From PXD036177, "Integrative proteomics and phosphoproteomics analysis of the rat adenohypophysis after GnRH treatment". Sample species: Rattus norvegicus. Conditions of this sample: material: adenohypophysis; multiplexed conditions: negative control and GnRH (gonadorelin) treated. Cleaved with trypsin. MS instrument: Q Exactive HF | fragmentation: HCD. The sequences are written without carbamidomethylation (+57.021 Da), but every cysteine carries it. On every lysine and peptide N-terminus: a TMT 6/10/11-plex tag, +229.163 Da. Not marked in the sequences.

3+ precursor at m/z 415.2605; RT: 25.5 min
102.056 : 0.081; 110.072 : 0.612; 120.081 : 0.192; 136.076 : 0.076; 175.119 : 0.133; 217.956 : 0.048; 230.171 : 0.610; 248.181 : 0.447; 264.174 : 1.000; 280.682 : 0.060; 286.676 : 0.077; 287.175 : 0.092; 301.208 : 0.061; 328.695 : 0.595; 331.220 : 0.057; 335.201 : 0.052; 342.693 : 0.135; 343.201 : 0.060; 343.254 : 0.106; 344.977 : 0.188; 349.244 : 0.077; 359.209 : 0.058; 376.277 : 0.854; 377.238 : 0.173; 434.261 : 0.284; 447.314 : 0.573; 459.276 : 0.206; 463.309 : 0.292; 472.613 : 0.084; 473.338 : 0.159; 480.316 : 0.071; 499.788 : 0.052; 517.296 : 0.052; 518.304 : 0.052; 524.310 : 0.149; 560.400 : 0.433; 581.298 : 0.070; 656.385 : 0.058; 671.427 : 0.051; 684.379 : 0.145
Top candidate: LDPELAK
Reliability: 95%
Close rivals: -
Molecular formula: C51[13C]8H100N10[15N]2O16; Calculated mass: 1242.7589 Da; Cleavages seen: 4 of 6; From protein: Myosin XVIIIb (Myo18b, M0R6Z9); Species: Rattus norvegicus; Order taken from the database: D2-E4
Labelled peaks: 376.277 y1 +K | 447.314 y2 +A | 560.400 y3 +L | 343.254 b1 +L | 684.379 b4 +DPE | 671.427 y4-H2O | 656.385 a4 | 102.056 immonium E | 230.171 whole tag